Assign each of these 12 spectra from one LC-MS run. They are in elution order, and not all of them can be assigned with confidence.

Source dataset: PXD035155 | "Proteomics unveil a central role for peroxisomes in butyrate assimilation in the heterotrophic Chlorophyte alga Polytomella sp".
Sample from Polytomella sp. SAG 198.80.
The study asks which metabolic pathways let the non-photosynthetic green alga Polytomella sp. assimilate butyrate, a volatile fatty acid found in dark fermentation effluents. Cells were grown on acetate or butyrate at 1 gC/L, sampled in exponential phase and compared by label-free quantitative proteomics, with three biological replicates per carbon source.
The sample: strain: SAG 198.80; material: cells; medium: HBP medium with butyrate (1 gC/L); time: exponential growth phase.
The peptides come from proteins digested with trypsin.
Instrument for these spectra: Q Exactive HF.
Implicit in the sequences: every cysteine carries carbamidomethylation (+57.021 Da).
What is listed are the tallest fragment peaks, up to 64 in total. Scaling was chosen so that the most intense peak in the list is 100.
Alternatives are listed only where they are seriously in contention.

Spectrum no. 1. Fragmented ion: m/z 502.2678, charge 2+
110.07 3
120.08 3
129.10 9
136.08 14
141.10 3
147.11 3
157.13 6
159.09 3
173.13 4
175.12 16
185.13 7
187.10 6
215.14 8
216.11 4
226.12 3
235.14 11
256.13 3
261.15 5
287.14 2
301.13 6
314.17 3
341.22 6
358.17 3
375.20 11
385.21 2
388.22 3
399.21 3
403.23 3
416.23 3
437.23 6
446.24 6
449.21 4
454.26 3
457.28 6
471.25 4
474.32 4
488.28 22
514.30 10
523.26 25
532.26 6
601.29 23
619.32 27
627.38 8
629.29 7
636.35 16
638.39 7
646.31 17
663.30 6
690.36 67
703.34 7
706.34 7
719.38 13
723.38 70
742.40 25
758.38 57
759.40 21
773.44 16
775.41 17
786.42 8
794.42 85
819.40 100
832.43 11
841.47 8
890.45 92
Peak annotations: 157.13 a2; 175.12 y1; 185.13 b2; 287.14 y2-NH3; 314.17 b3; 358.17 y3-NH3; 375.20 y3; 385.21 b4; 488.28 y4; 619.32 y5; 690.36 y6; 819.40 y7; 890.45 y8
Rank 1: LAEAMIAER
Confidence: high, 99%
Close rivals: -
Share of listed intensity explained: 37%; Cleavages seen: 7 of 8

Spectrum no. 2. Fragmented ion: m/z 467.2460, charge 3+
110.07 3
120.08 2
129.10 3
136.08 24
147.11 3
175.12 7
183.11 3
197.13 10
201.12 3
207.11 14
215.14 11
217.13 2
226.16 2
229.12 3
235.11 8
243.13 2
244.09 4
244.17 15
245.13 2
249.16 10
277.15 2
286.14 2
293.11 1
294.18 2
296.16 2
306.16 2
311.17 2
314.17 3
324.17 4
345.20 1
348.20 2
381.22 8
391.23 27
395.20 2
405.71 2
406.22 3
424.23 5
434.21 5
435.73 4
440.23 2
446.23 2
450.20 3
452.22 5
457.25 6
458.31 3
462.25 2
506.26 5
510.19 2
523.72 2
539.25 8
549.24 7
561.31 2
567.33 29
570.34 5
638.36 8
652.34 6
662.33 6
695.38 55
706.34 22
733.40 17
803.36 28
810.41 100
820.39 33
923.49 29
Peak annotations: 110.07 immonium H; 129.10 y1-H2O; 136.08 immonium Y; 147.11 y1; 201.12 int LD-CO; 207.11 int AY-CO; 215.14 a2; 226.16 y2-H2O; 229.12 int LD; 235.11 int AY; 243.13 b2; 244.09 int DGA; 244.17 y2; 249.16 int YL-CO; 277.15 int YL; 286.14 int LDG; 296.16 b3-H2O; 306.16 int VSH-H2O; 311.17 y6-NH3(2+); 314.17 b3; 324.17 int VSH; 348.20 y7(2+); 381.22 y3; 405.71 y8(2+); 424.23 y12(3+); 462.25 y9(2+); 638.36 y6; 695.38 y7; 810.41 y8; 923.49 y9
Rank 1: ELAYLDGAVSHPK
Confidence: high, 99%
Close rivals: -
Share of listed intensity explained: 56%; Cleavages seen: 10 of 12

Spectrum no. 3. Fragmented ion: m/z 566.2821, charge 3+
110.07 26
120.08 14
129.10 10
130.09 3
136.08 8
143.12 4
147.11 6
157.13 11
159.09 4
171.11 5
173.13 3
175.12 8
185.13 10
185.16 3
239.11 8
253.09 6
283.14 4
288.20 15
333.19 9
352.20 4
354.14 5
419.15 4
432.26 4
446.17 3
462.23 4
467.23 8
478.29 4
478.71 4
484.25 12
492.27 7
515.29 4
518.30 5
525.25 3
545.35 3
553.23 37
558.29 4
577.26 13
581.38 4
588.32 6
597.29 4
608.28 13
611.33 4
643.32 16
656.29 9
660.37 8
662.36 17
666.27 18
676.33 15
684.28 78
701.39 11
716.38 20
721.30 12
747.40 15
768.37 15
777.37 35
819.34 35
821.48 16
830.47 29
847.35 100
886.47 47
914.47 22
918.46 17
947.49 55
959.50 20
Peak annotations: 120.08 immonium F; 129.10 y1-H2O; 130.09 y1-NH3; 147.11 y1; 159.09 immonium W; 333.19 b3; 432.26 y3; 462.23 b4; 545.35 y4; 660.37 y5; 747.40 y6
Rank 1: FGKENLNM[+15.9949]SDLWVK
Confidence: fairly high, 90%
Close rivals: -
Share of listed intensity explained: 9%; Cleavages seen: 7 of 13

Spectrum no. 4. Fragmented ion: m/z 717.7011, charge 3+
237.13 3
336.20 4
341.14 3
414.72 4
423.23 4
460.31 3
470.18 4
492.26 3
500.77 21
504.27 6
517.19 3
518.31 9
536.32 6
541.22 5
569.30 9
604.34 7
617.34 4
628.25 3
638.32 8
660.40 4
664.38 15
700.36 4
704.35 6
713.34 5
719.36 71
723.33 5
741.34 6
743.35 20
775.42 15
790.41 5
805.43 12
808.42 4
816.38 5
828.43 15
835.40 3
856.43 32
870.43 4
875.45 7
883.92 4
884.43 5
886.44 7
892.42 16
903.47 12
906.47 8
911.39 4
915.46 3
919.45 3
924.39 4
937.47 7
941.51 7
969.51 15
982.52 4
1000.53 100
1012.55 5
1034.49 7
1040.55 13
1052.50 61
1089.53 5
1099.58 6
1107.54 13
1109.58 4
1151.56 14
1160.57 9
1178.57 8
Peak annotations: 237.13 b2; 336.20 b3; 341.14 int PQD; 423.23 b4; 460.31 y4; 470.18 int PQDE; 492.26 y9-NH3(2+); 500.77 y9(2+); 518.31 b5-H2O; 536.32 b5; 541.22 int PQDEA; 628.25 int PQDEAS; 660.40 y6; 664.38 b6; 775.42 y7; 808.42 b8; 856.43 y16-NH3(2+); 886.44 y8-NH3; 903.47 y8; 919.45 b9-H2O; 937.47 b9; 982.52 y9-H2O; 1000.53 y9; 1034.49 b10-H2O; 1052.50 b10; 1099.58 y10; 1151.56 b11
Rank 1: HVVSIQGSEDVPQDEASLLK
Confidence: high, 99%
Close rivals: -
Share of listed intensity explained: 52%; Cleavages seen: 13 of 19

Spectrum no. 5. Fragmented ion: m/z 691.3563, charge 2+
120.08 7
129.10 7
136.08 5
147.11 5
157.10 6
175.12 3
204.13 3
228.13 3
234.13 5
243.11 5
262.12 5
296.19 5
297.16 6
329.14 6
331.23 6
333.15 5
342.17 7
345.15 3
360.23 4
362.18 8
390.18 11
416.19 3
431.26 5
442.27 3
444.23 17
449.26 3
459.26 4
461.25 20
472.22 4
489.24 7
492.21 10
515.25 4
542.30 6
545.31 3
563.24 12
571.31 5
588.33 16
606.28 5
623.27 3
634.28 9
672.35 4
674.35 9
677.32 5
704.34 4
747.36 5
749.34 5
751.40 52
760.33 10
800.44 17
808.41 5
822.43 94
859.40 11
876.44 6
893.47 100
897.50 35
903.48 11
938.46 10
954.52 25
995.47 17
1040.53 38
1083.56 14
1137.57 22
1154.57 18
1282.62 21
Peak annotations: 120.08 immonium F; 129.10 a2; 136.08 immonium Y; 147.11 y1; 157.10 b2; 228.13 b3; 243.11 int GAN; 262.12 int NF; 329.14 int QEA; 331.23 y3; 333.15 int ANF; 342.17 b4; 390.18 int GANF; 461.25 a5; 472.22 b5-NH3; 489.24 b5; 492.21 int AYQE; 571.31 y5-NH3; 588.33 y5; 751.40 y6; 822.43 y7; 876.44 y8-NH3; 893.47 y8; 1040.53 y9; 1154.57 y10; 1282.62 y12
Rank 1: VGANFAAYQEALK
Confidence: high, 99%
Close rivals: -
Share of listed intensity explained: 59%; Cleavages seen: 10 of 12

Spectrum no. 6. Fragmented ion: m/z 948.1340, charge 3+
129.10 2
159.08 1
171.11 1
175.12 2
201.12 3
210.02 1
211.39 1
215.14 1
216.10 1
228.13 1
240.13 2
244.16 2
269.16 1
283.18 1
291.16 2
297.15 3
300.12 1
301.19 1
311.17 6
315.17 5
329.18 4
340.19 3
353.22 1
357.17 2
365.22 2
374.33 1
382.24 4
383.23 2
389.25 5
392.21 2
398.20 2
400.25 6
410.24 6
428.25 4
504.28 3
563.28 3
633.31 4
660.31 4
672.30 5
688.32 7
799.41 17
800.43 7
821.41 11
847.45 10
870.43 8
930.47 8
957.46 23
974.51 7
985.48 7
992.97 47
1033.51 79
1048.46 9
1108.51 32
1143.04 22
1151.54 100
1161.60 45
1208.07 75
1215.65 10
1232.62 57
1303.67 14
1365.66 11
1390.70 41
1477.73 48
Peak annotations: 171.11 b2; 175.12 y1; 201.12 int TV; 215.14 int TL; 216.10 int GGT; 228.13 b3; 297.15 int KGE-H2O; 301.19 a4; 311.17 b4-H2O; 315.17 int KGE; 329.18 b4; 389.25 y3; 400.25 a5; 410.24 b5-H2O; 428.25 b5; 504.28 y4; 633.31 y5; 847.45 y7; 992.97 y19(2+); 1033.51 y9; 1143.04 y22-NH3(2+); 1151.54 y22(2+); 1161.60 y10; 1208.07 y23(2+); 1232.62 y11; 1303.67 y12; 1365.66 b14; 1390.70 y13; 1477.73 y14
Rank 1: LGGTVLSTESAGEYSSAAKGETLEDTIR
Confidence: high, 99%
Close rivals: -
Share of listed intensity explained: 76%; Cleavages seen: 17 of 27

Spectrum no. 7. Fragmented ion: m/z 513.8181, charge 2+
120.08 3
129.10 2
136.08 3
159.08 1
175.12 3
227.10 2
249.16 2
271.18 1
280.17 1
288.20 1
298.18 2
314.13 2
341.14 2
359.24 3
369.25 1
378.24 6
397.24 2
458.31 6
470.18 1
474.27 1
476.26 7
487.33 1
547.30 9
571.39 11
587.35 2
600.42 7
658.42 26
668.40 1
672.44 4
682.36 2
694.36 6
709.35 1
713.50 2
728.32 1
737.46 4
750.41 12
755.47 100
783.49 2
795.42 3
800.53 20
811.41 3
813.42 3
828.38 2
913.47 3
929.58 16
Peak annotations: 175.12 y1; 271.18 y2-NH3; 288.20 y2; 359.24 y3; 571.39 y5; 672.44 y6
Rank 1: [+42.0106]-SKPTVLALR
Confidence: medium, 70%
Close rivals: [+42.0106]-SPKTVLALR - very low, 20%

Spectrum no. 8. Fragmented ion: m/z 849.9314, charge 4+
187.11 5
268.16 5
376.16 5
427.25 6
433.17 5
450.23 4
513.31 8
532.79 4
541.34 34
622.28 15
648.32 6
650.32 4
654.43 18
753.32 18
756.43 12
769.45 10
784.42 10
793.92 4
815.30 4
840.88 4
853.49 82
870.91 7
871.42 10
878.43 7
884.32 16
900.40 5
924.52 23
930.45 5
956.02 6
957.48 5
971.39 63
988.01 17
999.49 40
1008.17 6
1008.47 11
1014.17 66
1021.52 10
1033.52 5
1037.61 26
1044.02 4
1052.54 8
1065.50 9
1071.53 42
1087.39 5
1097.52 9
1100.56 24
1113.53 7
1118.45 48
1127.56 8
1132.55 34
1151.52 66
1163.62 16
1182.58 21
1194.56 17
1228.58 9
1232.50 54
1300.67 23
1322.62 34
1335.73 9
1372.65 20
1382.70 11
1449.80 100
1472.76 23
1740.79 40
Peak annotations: 268.16 b3-H2O; 541.34 y5; 654.43 y6; 769.45 y7; 870.91 y16(2+); 871.42 y16(2+) isotope; 930.45 y17-H2O(2+); 999.49 y9; 1014.17 y28(3+); 1071.53 y30(3+); 1127.56 y10; 1382.70 y13; 1740.79 y16
Rank 1: ALTAPNVRPGAVCLVHPTCGPTQDDDIPGVIR
Confidence: fairly high, 90%
Close rivals: -
Share of listed intensity explained: 24%; Cleavages seen: 9 of 31
Further peaks fit a co-eluting peptide: DMGYNFSMMGDSTSR (2+), giving 450.23 y4; 622.28 y6; 753.32 y7; 815.30 b7; 971.39 y9; 1118.45 y10; 1232.50 y11

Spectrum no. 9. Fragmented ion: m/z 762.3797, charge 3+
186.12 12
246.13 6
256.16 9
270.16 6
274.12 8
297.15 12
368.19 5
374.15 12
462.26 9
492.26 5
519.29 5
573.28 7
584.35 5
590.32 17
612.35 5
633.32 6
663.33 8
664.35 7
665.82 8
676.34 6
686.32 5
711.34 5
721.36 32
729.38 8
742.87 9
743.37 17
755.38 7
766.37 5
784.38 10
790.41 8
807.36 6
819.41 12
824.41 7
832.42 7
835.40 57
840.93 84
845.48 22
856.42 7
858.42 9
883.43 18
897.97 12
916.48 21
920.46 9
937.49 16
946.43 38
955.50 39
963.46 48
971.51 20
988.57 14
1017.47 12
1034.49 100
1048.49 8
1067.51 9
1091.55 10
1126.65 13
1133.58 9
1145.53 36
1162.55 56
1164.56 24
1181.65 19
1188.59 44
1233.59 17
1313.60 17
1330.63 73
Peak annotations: 256.16 b3; 297.15 int QAP; 368.19 int QAPA; 374.15 int QNM; 462.26 y4; 573.28 y5-NH3; 584.35 a6; 590.32 y5; 612.35 b6; 665.82 y12(2+); 721.36 y6; 835.40 y7; 937.49 b10-H2O; 946.43 y8-NH3; 955.50 b10; 963.46 y8; 1017.47 y9-NH3; 1034.49 y9; 1145.53 y10-NH3; 1162.55 y10; 1233.59 y11; 1313.60 y12-NH3; 1330.63 y12
Rank 1: VGVIGWGSQAPAQAQNMQDSLK
Confidence: high, 99%
Close rivals: -
Share of listed intensity explained: 54%; Cleavages seen: 11 of 21

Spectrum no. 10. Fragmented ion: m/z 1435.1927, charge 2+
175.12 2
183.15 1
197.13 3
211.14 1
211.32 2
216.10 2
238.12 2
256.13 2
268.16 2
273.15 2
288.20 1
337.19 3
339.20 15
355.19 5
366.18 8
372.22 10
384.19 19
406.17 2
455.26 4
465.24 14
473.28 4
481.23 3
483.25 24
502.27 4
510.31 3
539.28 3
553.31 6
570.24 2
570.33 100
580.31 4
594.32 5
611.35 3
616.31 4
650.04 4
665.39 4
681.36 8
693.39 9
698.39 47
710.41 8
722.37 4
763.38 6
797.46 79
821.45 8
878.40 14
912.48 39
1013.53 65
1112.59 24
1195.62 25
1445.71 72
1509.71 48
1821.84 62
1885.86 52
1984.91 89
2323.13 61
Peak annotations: 175.12 y1; 183.15 int PI-CO; 197.13 b2; 211.14 int PI; 216.10 int SQ; 238.12 int PAS-H2O; 256.13 int PAS; 268.16 b3; 288.20 y2; 337.19 b4-H2O; 339.20 int QPI; 355.19 b4; 384.19 int PASQ; 406.17 int QYN; 455.26 a5; 465.24 b5-H2O; 473.28 y4; 483.25 b5; 502.27 int PIQY; 553.31 y5-NH3; 570.33 y5; 580.31 b6; 594.32 int PASQPI; 616.31 int PIQYN; 681.36 y6-NH3; 693.39 b7; 698.39 y6; 763.38 int PIQYNF; 797.46 y7; 821.45 b8; 912.48 y8; 1013.53 y9; 1112.59 y10; 1885.86 y16; 2323.13 y20-CH4SO
Rank 1: VPASQPIQYNFDSYM[+15.9949]VTDVQPGQLR
Confidence: high, 99%
Close rivals: -
Share of listed intensity explained: 63%; Cleavages seen: 17 of 24

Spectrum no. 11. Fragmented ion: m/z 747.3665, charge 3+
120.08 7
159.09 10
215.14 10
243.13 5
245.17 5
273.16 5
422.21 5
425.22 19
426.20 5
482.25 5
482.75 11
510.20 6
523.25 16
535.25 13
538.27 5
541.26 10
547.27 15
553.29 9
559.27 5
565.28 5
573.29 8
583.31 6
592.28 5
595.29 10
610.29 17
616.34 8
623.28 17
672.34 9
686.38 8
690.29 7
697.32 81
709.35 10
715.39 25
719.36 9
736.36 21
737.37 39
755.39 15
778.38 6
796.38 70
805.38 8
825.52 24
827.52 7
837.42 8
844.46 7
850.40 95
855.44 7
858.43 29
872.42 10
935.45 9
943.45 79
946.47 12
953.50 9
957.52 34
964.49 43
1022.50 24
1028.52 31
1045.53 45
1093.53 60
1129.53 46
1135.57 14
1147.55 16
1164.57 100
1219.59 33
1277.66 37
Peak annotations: 120.08 immonium F; 159.09 immonium W; 422.21 y4; 523.25 y5; 541.26 b6-H2O; 553.29 int PVVEQ; 559.27 b6; 592.28 y6-H2O; 610.29 y6; 697.32 y7; 755.39 b8; 778.38 y8-H2O; 796.38 y8; 943.45 y9; 1093.53 b11-H2O; 1129.53 y10
Rank 1: SALGTEPVVEQWFVSSTGSMK
Confidence: fairly high, 90%
Close rivals: -
Share of listed intensity explained: 33%; Cleavages seen: 9 of 20

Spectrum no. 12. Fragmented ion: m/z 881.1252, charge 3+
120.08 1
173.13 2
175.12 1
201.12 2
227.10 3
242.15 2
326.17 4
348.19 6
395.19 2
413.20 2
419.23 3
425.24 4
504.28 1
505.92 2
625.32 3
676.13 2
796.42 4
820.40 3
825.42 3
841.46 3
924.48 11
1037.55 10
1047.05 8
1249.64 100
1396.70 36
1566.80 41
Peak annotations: 120.08 immonium F; 173.13 a2; 175.12 y1; 201.12 b2; 227.10 int PE; 242.15 int IGA; 326.17 int PEV; 348.19 b3; 413.20 int PEVS; 419.23 b4; 425.24 y7-H2O(2+); 625.32 y11(2+); 796.42 y6; 924.48 y8; 1037.55 y9; 1249.64 y11; 1396.70 y12; 1566.80 y14
Rank 1: TVFAMPEVSIGLFPDIGASHFLHR
Confidence: fairly high, 90%
Close rivals: -
Share of listed intensity explained: 91%; Cleavages seen: 10 of 23